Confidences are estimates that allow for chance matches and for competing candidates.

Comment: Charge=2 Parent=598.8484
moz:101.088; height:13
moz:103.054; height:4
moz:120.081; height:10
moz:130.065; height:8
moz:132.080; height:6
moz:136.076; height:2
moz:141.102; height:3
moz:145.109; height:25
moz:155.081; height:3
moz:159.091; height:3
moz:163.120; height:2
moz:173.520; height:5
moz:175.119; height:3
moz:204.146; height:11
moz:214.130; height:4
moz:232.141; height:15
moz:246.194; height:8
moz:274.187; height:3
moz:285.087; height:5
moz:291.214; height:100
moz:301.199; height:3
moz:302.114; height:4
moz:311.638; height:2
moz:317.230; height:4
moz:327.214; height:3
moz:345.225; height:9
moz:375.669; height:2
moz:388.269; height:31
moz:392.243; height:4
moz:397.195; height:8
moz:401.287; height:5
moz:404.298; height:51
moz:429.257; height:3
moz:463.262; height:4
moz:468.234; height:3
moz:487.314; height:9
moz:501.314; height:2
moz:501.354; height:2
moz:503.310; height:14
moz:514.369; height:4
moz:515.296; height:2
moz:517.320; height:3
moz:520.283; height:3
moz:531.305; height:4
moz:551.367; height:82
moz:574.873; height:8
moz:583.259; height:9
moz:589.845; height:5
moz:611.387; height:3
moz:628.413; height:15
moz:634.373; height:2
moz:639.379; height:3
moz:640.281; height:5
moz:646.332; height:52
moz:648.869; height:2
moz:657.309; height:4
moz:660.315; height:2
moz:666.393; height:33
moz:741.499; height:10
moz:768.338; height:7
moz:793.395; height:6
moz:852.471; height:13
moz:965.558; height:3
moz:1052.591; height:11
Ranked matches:
1) [iTRAQ4plex]-SLWDFLK[iTRAQ4plex] (0.99)
Modifications: an iTRAQ 4-plex tag on the N-terminus and an iTRAQ 4-plex tag on K7 | Monoisotopic mass: 1195.6845 Da | Intensity explained: 65% | Backbone bonds with an ion: 6 of 6 | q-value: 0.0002 | Protein match: Apolipoprotein B-100 (APOB, P04114) | Organism: Homo sapiens | Neutral mass: 1195.682 Da
What each peak is:
  120.081 immonium F
  145.109 intact tag
  159.091 immonium W
  204.146 a1
  232.141 b1
  274.187 y1-NH3
  291.214 y1
  302.114 internal WD
  317.230 a2
  327.214 b2-H2O
  345.225 b2
  404.298 y2
  503.310 a3
  531.305 b3
  551.367 y3
  589.845 parent-H2O(2+)
  646.332 b4
  666.393 y4
  793.395 b5
  852.471 y5
  965.558 y6

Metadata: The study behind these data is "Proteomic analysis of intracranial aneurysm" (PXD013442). The origin of the sample is Homo sapiens. The sample: material: brain vessel tissue; groups in itraq mix: control and three intracranial aneurysm subgroups (pooled). Digestion protease: trypsin. The fragmentation method was HCD, and the measurements were made on LTQ Orbitrap.